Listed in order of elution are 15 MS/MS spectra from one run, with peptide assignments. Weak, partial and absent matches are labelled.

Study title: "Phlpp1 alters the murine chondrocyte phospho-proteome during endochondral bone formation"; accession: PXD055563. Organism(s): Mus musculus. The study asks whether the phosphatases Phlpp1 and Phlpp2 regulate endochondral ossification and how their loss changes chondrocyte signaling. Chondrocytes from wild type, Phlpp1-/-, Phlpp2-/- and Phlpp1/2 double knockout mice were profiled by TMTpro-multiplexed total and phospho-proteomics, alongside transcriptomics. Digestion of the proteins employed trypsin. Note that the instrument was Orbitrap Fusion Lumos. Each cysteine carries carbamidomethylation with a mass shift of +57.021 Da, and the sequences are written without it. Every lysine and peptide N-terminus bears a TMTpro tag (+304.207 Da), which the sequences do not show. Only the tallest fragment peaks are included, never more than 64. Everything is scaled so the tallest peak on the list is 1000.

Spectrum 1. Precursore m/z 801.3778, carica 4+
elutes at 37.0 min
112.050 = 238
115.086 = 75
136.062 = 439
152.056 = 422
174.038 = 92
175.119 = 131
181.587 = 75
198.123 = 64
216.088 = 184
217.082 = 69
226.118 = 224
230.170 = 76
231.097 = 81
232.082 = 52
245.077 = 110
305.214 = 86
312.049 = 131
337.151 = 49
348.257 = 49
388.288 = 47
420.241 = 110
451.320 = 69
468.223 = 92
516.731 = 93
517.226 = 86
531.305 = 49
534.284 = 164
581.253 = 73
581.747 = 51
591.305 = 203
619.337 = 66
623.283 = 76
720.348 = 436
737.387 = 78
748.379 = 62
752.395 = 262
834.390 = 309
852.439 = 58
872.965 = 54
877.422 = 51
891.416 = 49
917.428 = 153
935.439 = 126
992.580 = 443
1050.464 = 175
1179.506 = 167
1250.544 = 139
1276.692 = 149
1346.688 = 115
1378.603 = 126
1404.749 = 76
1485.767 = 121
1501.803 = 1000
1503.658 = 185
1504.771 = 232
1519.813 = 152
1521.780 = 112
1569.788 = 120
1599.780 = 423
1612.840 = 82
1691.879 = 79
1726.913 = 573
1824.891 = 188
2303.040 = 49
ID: DGGGENTDEAQPQPQSQS[+79.9663]PSSNKR, 0.98
Formula: C114[13C]14H207N36[15N]4O53P; Calculated monoisotopic mass: 3201.4821 Da; Mass error: +0.0 ppm; Bond coverage: 13 of 23; Species: Mus musculus
Identified fragments: y1 175.119 | internal QP-CO 198.123 | internal TD 217.082 | internal QP 226.118 | internal DE 245.077 | tag ion 305.214 | b1 420.241 | y7-H3PO4^2+ 531.305 | b3 534.284 | b4 591.305 | b5 720.348 | b6 834.390 | b7-H2O 917.428 | b7 935.439 | y6 992.580 | b8 1050.464 | b9 1179.506 | b10 1250.544 | y9-H3PO4 1276.692 | b11 1378.603 | y10-H3PO4 1404.749 | y11-H3PO4 1501.803 | y11 1599.780 | y13-H3PO4 1726.913 | y13 1824.891

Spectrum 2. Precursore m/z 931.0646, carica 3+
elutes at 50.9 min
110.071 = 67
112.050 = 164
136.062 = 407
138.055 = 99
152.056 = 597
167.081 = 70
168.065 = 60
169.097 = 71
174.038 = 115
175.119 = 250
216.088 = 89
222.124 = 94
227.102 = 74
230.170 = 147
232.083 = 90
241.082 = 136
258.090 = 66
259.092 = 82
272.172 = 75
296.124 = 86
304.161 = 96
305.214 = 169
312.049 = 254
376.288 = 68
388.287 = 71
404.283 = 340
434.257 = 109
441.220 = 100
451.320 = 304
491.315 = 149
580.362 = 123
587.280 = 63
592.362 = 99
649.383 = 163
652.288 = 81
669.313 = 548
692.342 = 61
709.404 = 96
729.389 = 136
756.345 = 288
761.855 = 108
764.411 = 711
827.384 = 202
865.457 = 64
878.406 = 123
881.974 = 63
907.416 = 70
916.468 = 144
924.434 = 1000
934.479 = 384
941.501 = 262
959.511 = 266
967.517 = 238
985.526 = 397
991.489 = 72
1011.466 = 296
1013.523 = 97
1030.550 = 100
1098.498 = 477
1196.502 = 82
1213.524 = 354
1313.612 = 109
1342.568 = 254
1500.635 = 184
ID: VSTGDTS[+79.9663]PCGTEDSSPASPMHER isolated at M+2, 0.98
Formula: C102[13C]7H175N30[15N]2O47PS2; Calculated monoisotopic mass: 2788.1642 Da; Bond coverage: 18 of 22; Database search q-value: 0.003
Identified fragments: imm H 110.071 | internal PA 169.097 | y1 175.119 | internal PC 258.090 | y2 304.161 | tag ion 305.214 | a1 376.288 | b1 404.283 | y3 441.220 | b2 491.315 | b3 592.362 | b4 649.383 | y5-NH3 652.288 | y5 669.313 | y6 756.345 | b5 764.411 | y7 827.384 | b6 865.457 | y8-NH3 907.416 | y8 924.434 | b7-H3PO4 934.479 | y9 1011.466 | y10 1098.498 | y11-NH3 1196.502 | y11 1213.524 | y12 1342.568 | y14 1500.635

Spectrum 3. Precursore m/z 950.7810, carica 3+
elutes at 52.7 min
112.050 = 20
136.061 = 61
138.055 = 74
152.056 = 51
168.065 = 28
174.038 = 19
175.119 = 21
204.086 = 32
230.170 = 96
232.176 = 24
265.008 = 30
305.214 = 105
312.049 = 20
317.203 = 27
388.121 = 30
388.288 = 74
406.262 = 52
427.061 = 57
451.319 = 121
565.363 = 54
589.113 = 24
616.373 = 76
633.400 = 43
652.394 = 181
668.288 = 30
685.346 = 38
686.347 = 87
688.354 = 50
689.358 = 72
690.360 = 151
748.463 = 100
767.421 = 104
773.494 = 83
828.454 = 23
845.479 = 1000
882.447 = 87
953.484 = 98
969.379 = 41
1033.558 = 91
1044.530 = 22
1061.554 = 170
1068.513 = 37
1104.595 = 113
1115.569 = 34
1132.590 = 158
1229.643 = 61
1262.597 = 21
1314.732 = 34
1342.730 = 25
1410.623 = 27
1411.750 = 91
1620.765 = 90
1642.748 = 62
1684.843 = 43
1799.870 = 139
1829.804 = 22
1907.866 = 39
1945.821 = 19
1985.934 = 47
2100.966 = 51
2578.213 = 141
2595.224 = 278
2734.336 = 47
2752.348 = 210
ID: TARPN[+0.9840]S[+79.9663]EAPLSGSEDADDSNK, 0.90
Formula: C101[13C]14H187N28[15N]4O49P; Calculated monoisotopic mass: 2849.3213 Da; Mass error: -0.1 ppm; Bond coverage: 10 of 20; Species: Mus musculus
Identified fragments: tag ion 305.214 | b3^2+ 317.203 | b1 406.262 | y1 451.319 | y2 565.363 | b3-NH3 616.373 | b3 633.400 | y3 652.394 | y4 767.421 | b5-NH3 828.454 | b5 845.479 | y5 882.447 | y6 953.484 | y7 1068.513 | y11-H2O 1410.623 | b11-H3PO4 1411.750 | y13-H2O 1620.765 | b14-H3PO4 1684.843 | b15-H3PO4 1799.870 | y16-H3PO4 1907.866 | b17-H3PO4 1985.934 | b18-H3PO4 2100.966

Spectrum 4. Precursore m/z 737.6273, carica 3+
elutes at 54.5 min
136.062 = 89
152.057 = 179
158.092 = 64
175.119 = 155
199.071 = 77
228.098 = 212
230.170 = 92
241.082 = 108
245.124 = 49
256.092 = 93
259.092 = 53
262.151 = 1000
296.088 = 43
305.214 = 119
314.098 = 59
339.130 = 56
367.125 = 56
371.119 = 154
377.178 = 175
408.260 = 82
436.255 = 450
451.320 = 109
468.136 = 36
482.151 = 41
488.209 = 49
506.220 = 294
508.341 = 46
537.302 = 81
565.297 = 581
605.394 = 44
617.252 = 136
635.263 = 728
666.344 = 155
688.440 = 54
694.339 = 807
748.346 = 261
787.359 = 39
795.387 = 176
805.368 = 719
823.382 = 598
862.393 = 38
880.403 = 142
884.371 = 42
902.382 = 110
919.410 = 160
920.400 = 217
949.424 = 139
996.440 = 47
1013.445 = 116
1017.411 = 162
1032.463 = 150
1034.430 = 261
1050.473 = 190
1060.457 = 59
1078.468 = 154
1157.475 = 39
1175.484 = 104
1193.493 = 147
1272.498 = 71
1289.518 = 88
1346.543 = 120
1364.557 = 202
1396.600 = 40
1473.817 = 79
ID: MEEEGS[+79.9663]EDNGLEEDSR isolated at M+1, 0.90
Formula: C77[13C]7H134N21[15N]2O42PS; Calculated monoisotopic mass: 2208.8691 Da; Bond coverage: 14 of 15
Identified fragments: y1-NH3 158.092 | y1 175.119 | internal EE-H2O 241.082 | y2-NH3 245.124 | internal EE 259.092 | y2 262.151 | tag ion 305.214 | y3 377.178 | a1 408.260 | b1 436.255 | y4-H2O 488.209 | y4 506.220 | a2 537.302 | b2 565.297 | y5-H2O 617.252 | y5 635.263 | a3 666.344 | b3 694.339 | y6 748.346 | y7-H2O 787.359 | a4 795.387 | y7 805.368 | b4 823.382 | b5-H2O 862.393 | b5 880.403 | y8-NH3 902.382 | y8 919.410 | b6-H3PO4 949.424 | y9-NH3 1017.411 | y9 1034.430 | b7-H3PO4 1078.468 | b8-H3PO4 1193.493 | y12-H3PO4 1289.518 | b10-H3PO4 1364.557

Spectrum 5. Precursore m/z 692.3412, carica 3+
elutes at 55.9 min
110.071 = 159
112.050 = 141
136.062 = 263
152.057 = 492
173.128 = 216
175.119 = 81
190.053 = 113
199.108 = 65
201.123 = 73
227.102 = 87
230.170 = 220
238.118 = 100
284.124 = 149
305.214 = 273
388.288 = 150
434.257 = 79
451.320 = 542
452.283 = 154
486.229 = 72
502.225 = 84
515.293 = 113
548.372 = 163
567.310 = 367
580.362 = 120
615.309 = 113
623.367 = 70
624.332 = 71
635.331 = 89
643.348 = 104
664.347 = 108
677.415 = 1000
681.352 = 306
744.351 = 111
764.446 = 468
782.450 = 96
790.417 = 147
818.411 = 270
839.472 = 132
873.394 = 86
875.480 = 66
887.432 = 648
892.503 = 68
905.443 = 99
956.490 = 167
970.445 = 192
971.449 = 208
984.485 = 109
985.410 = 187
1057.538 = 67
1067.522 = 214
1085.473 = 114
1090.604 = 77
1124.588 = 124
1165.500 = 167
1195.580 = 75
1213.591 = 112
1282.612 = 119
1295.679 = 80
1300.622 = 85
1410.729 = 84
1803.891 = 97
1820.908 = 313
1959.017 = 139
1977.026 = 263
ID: FN[+0.9840]GGHS[+79.9663]PTQSPEK, 0.90
Formula: C75[13C]14H138N19[15N]4O31P; Calculated monoisotopic mass: 2074.0018 Da; Mass error: -0.0 ppm; Bond coverage: 11 of 12; Species: Mus musculus
Identified fragments: imm H 110.071 | internal PT 199.108 | internal PE 227.102 | tag ion 305.214 | y1 451.320 | b1 452.283 | b2 567.310 | y2 580.362 | b3 624.332 | y3 677.415 | b4 681.352 | y4 764.446 | a5 790.417 | b5 818.411 | y5-NH3 875.480 | b6-H3PO4 887.432 | y5 892.503 | b7-H3PO4 984.485 | b6 985.410 | y7 1090.604 | b8-H2O 1165.500 | b9-H3PO4 1213.591 | b10-H3PO4 1300.622 | y11-H3PO4 1410.729

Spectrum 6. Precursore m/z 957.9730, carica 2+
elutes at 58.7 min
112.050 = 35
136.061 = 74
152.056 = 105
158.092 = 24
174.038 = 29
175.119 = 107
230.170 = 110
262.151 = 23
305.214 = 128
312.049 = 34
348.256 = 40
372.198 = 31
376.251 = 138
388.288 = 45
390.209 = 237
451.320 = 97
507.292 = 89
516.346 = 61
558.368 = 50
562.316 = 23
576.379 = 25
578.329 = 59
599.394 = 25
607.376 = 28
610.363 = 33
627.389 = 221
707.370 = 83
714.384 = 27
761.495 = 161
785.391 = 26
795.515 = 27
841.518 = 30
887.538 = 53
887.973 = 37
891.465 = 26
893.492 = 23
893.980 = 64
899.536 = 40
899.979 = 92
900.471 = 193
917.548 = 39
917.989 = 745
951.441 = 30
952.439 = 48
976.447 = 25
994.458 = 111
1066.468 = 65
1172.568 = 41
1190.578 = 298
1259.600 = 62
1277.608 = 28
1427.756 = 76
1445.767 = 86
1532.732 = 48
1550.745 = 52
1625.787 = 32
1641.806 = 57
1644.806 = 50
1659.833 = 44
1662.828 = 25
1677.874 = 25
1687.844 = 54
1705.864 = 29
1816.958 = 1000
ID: PRS[+79.9663]PVPSAFSDQSR, 0.85; other, 0.15
Formula: C73[13C]7H129N22[15N]2O28P; Calculated monoisotopic mass: 1913.9321 Da; Mass error: -0.4 ppm; Bond coverage: 6 of 13; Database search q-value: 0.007; Species: Mus musculus
Identified fragments: y1-NH3 158.092 | y1 175.119 | y2 262.151 | tag ion 305.214 | y3-H2O 372.198 | y3 390.209 | b2 558.368 | b3-H3PO4 627.389 | b11-H3PO4^2+ 714.384 | y9-H2O 976.447 | y9 994.458 | y11-H2O 1172.568 | y11 1190.578 | y12-H3PO4 1259.600 | b11-H3PO4 1427.756

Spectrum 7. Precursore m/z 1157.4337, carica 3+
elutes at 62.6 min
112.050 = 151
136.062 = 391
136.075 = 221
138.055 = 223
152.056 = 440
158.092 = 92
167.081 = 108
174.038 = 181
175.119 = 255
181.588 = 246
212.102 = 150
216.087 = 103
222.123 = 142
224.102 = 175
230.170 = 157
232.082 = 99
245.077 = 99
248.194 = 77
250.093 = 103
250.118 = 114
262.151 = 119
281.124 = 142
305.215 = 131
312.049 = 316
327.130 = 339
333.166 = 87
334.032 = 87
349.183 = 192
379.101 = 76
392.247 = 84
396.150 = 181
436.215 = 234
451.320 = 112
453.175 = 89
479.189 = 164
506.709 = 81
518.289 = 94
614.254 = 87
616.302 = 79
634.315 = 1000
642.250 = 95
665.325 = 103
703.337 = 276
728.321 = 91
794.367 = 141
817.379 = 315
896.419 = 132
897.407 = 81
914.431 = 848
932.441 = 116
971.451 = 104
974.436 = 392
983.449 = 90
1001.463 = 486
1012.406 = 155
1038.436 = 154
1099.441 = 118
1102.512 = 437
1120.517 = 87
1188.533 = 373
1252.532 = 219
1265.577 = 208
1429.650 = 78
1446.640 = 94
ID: SGS[+79.9663]M[+15.9949]EEDVDTS[+79.9663]PGGDYYTSPNS[+79.9663]PTSSSR, 0.80; SGS[+79.9663]M[+15.9949]EEDVDT[+79.9663]SPGGDYYTSPNS[+79.9663]PTSSSR, 0.10; SGS[+79.9663]M[+15.9949]EEDVDTSPGGDY[+79.9663]YTSPNS[+79.9663]PTSSSR, 0.05
Species: Mus musculus
Identified fragments (best match): imm Y 136.075 | y1-NH3 158.092 | y1 175.119 | internal PN 212.102 | internal ED 245.077 | y2 262.151 | tag ion 305.215 | internal PGGD 327.130 | y3 349.183 | internal PNS[+79.9663] 379.101 | b1 392.247 | y4 436.215 | y9^2+ 506.709 | b3-H3PO4 518.289 | y6-H2O 616.302 | y6 634.315 | b4-H3PO4 665.325 | y7-H3PO4 703.337 | b5-H3PO4 794.367 | y8-H3PO4 817.379 | y9-H3PO4 914.431 | y10-H3PO4 1001.463 | y9 1012.406 | b7-H3PO4 1038.436 | y10 1099.441 | y11-H3PO4 1102.512 | b9-H3PO4 1252.532 | y12-H3PO4 1265.577

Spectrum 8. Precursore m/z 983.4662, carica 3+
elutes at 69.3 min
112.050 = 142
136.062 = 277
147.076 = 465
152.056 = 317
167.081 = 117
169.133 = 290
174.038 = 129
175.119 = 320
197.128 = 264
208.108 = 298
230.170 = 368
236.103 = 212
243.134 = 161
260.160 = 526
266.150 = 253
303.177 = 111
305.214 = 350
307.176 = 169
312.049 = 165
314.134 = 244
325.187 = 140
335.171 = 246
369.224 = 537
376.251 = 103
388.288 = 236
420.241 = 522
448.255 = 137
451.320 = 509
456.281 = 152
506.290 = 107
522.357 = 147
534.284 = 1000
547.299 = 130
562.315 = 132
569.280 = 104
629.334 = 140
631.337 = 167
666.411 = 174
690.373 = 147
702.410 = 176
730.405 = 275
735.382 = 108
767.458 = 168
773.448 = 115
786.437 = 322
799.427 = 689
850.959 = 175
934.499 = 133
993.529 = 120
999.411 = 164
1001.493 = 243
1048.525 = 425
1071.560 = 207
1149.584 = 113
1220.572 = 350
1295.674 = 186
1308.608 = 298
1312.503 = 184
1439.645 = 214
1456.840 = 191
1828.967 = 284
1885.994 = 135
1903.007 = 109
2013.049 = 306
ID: RDDIEDGDSMISSATS[+79.9663]DTGSAK isolated at M+2, 0.25; RDDIEDGDSMISSAT[+79.9663]SDTGSAK isolated at M+2, 0.15; RDDIEDGDSMISS[+79.9663]ATSDTGSAK isolated at M+2, 0.15; RDDIEDGDSMIS[+79.9663]SATSDTGSAK isolated at M+2, 0.10; other, 0.35
Identified fragments (best match): tag ion 305.214 | y1 451.320 | y2 522.357 | y4 666.411 | y5 767.458 | b4-H2O 786.437 | b6 1048.525 | b8 1220.572 | y10 1308.608

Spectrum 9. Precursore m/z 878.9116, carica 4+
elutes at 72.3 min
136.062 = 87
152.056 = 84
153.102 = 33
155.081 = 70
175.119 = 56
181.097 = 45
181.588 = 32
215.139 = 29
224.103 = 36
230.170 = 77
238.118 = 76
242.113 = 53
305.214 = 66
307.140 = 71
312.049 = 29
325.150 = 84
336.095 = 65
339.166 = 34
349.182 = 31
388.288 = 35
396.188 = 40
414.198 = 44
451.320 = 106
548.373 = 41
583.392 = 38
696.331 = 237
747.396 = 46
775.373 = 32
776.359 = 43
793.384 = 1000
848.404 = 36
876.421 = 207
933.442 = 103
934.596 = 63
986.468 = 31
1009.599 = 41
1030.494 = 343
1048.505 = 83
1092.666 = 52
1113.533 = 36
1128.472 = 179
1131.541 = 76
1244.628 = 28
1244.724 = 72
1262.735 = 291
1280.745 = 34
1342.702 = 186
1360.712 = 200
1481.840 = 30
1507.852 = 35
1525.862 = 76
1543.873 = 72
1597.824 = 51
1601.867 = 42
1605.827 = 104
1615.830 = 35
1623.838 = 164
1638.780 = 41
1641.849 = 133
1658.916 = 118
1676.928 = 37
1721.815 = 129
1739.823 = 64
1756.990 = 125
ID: AGKS[+79.9663]GTST[+79.9663]PTTPGSTAITPGT[+79.9663]PPSYSSR, 0.20; AGKS[+79.9663]GTSTPTT[+79.9663]PGSTAITPGT[+79.9663]PPSYSSR, 0.15; AGKS[+79.9663]GTS[+79.9663]TPTTPGSTAITPGT[+79.9663]PPSYSSR, 0.15; AGKS[+79.9663]GTSTPTTPGS[+79.9663]TAITPGT[+79.9663]PPSYSSR, 0.05; other, 0.45
Identified fragments (best match): internal PG 155.081 | y1 175.119 | internal IT 215.139 | internal PGS-H2O 224.103 | internal PGS 242.113 | tag ion 305.214 | internal PGT[+79.9663] 336.095 | y3 349.182 | internal PGSTA 414.198 | y6 696.331 | y7-H2O 775.373 | y7-NH3 776.359 | y7 793.384 | y8-H3PO4 876.421 | y9-H3PO4 933.442 | b4-H3PO4 934.596 | y10-H3PO4 1030.494 | b6-H3PO4 1092.666 | y10 1128.472 | y11-H3PO4 1131.541 | y12-H3PO4 1244.628 | b8-H3PO4 1360.712 | b10-H2O 1638.780 | b11-H2O 1739.823

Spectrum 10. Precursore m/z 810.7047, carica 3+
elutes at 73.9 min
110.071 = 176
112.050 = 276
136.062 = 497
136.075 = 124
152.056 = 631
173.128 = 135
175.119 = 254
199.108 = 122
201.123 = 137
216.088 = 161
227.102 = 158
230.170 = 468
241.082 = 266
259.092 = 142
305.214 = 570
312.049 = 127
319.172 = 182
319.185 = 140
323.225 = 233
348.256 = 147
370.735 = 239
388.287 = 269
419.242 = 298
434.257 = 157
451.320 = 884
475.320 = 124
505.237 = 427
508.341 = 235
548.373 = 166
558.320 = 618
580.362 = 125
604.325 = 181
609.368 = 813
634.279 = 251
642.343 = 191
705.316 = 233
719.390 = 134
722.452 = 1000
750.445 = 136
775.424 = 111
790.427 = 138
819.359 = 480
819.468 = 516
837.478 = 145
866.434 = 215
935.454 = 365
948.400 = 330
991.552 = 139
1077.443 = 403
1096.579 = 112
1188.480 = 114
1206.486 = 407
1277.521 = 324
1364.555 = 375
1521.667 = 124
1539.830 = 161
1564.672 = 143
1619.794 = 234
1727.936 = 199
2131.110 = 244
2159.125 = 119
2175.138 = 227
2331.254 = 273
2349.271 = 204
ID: PSS[+79.9663]PISLSAEEENAEGEGSR, 0.85; PS[+79.9663]SPISLSAEEENAEGEGSR, 0.15
Formula: C90[13C]7H158N25[15N]2O43P; Calculated monoisotopic mass: 2429.0920 Da; Mass error: +0.1 ppm; Bond coverage: 12 of 19; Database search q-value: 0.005; Species: Mus musculus
Identified fragments (best match): y1 175.119 | tag ion 305.214 | y3 319.172 | y5 505.237 | b3-H3PO4 558.320 | y6 634.279 | y7 705.316 | y8 819.359 | b5 866.434 | b6-H2O 935.454 | y9 948.400 | y10 1077.443 | y11-H2O 1188.480 | y11 1206.486 | y12 1277.521 | y13 1364.555 | y15 1564.672

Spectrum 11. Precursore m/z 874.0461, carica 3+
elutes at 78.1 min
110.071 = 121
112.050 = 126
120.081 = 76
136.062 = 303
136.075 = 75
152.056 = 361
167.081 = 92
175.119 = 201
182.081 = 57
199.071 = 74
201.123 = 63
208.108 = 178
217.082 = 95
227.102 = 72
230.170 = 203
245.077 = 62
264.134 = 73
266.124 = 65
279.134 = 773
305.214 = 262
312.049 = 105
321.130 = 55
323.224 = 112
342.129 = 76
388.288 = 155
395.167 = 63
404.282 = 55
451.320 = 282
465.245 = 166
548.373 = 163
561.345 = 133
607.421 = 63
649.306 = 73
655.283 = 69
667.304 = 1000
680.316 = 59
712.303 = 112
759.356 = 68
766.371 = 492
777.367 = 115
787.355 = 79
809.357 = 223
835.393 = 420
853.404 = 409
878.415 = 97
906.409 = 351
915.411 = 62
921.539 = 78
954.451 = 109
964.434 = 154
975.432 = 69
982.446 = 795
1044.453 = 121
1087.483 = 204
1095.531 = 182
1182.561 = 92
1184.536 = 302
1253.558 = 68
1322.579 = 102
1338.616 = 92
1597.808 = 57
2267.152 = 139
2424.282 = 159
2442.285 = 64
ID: CSDVSELSSS[+79.9663]PPGPYHQEPY, 0.85; CSDVSELSS[+79.9663]SPPGPYHQEPY, 0.10
Formula: C104[13C]7H164N25[15N]2O42PS; Calculated monoisotopic mass: 2619.1161 Da; Mass error: +0.1 ppm; Bond coverage: 11 of 19; Species: Mus musculus
Identified fragments (best match): imm H 110.071 | imm Y 136.075 | y1 182.081 | internal SE-H2O 199.071 | internal LS 201.123 | internal SE 217.082 | internal EP 227.102 | internal HQ 266.124 | y2 279.134 | tag ion 305.214 | internal HQE 395.167 | b1 465.245 | internal PPGPYH 649.306 | y5-H2O 655.283 | b3 667.304 | internal PGPYHQ 680.316 | b4 766.371 | b5-H2O 835.393 | b5 853.404 | a6 954.451 | b6-H2O 964.434 | b6 982.446 | y9 1087.483 | b7 1095.531 | b8 1182.561 | y10 1184.536 | y11-H3PO4 1253.558 | b10-H3PO4 1338.616

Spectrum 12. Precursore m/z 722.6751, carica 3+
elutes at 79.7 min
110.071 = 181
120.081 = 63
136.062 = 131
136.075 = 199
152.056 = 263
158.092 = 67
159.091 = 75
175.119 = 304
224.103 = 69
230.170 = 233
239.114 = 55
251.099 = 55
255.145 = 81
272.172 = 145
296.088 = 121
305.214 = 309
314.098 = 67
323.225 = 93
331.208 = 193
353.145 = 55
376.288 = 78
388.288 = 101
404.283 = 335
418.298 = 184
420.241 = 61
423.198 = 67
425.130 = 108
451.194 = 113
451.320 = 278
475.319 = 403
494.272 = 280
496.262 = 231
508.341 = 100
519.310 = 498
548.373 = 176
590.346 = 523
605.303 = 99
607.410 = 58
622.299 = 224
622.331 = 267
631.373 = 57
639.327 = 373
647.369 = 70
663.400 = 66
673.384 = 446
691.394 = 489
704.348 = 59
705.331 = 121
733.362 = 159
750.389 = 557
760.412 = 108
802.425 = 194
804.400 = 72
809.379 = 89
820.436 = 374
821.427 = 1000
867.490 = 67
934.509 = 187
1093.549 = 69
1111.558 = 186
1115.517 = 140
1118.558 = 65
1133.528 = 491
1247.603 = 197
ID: VDATEES[+79.9663]DLAQQYGVR isolated at M+1, 0.99
Formula: C82[13C]7H143N22[15N]2O36P; Calculated monoisotopic mass: 2164.0010 Da; Bond coverage: 12 of 15; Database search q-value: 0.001; Species: Mus musculus
Identified fragments: imm Y 136.075 | y1-NH3 158.092 | y1 175.119 | tag ion 305.214 | y3 331.208 | a1 376.288 | b1 404.283 | y4 494.272 | b2 519.310 | b3 590.346 | y5-NH3 605.303 | y5 622.331 | a4 663.400 | b4-H2O 673.384 | b4 691.394 | y6-NH3 733.362 | y6 750.389 | b5-H2O 802.425 | y7-NH3 804.400 | b5 820.436 | y7 821.427 | y8 934.509 | y10-H3PO4 1118.558 | b8-H3PO4 1133.528 | y11-H3PO4 1247.603

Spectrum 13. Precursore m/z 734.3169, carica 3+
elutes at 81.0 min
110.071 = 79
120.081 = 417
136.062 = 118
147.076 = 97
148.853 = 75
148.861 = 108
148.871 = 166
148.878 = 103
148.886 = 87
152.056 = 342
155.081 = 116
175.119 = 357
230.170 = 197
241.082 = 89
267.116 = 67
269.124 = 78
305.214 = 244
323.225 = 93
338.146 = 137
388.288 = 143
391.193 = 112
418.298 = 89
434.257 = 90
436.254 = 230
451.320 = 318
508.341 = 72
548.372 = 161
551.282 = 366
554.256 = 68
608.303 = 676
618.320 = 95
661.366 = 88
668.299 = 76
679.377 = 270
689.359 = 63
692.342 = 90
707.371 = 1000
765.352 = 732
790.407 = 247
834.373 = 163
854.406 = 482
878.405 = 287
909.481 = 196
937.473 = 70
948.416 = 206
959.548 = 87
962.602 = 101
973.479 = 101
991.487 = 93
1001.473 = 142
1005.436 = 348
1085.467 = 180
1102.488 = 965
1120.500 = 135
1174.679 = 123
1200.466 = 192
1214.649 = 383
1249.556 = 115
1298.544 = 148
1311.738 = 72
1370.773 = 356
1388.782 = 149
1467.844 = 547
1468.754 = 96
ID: MN[+0.9840]GVM[+15.9949]FPGNS[+79.9663]PNYTDR, 0.90
Formula: C84[13C]7H139N22[15N]2O33PS2; Calculated monoisotopic mass: 2199.9291 Da; Mass error: -0.1 ppm; Bond coverage: 11 of 15; Species: Mus musculus
Identified fragments: imm F 120.081 | internal PG 155.081 | y1 175.119 | internal PGN 269.124 | tag ion 305.214 | y3 391.193 | b1 436.254 | b2 551.282 | y4 554.256 | b3 608.303 | y5 668.299 | a4 679.377 | b4-H2O 689.359 | b4 707.371 | y6 765.352 | b5-CH4SO 790.407 | y7-H3PO4 834.373 | b5 854.406 | b6-CH4SO 937.473 | y8-H3PO4 948.416 | a6 973.479 | b6 1001.473 | y9-H3PO4 1005.436 | y10-H3PO4 1102.488 | y10 1200.466 | y11-H3PO4 1249.556

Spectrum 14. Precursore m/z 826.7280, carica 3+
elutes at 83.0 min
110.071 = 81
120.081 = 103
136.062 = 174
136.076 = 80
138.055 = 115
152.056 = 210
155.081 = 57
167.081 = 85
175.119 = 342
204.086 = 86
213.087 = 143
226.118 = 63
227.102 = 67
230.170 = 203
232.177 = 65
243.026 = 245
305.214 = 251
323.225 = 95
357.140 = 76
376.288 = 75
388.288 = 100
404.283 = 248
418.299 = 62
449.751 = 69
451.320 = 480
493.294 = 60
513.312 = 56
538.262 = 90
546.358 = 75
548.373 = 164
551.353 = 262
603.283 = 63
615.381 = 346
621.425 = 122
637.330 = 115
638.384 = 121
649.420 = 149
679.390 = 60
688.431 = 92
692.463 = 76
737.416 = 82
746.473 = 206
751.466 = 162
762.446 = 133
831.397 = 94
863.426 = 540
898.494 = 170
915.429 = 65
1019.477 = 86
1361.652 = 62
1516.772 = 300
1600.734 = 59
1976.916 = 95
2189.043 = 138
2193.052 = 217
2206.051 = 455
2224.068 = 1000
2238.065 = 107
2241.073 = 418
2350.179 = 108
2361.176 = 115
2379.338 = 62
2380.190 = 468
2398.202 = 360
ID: VFPNPESERSS[+79.9663]PEVSFER isolated at M+1, 0.80; VFPNPESERS[+79.9663]SPEVSFER isolated at M+1, 0.15
Species: Mus musculus
Identified fragments (best match): imm F 120.081 | y1 175.119 | y3^2+ 226.118 | tag ion 305.214 | a1 376.288 | b1 404.283 | y4 538.262 | b2 551.353 | y5 637.330 | b4 762.446 | y7 863.426 | y9-H3PO4 1019.477 | b11-H3PO4 1516.772

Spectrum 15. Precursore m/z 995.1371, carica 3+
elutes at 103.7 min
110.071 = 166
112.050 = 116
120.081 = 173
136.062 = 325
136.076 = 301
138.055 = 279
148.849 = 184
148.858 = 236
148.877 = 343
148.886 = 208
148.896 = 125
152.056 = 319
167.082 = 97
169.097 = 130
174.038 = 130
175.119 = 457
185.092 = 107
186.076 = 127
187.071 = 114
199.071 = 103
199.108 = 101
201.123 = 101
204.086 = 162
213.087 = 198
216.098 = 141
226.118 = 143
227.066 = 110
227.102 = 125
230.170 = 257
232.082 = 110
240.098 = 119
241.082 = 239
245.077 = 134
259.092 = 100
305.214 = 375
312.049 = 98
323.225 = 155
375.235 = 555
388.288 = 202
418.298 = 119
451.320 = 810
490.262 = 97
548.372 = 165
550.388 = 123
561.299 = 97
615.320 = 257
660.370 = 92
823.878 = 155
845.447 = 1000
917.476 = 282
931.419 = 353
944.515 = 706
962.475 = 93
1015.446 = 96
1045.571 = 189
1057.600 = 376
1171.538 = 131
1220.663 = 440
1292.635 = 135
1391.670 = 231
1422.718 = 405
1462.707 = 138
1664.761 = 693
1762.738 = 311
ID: RQSS[+79.9663]GDGVSCAASDYLVGQVADSLR isolated at M+1, 0.60; RQS[+79.9663]SGDGVSCAASDYLVGQVADSLR isolated at M+1, 0.40
Identified fragments (best match): imm Y 136.076 | y1 175.119 | internal AD 187.071 | internal SL 201.123 | internal QS 216.098 | tag ion 305.214 | y3 375.235 | y4 490.262 | y5 561.299 | y6 660.370 | y8 845.447 | b6-H3PO4 917.476 | y9 944.515 | b6 1015.446 | y10 1057.600 | b8 1171.538 | y11 1220.663 | b11-H3PO4 1391.670 | y13 1422.718 | b12-H3PO4 1462.707 | b14-H3PO4 1664.761 | b14 1762.738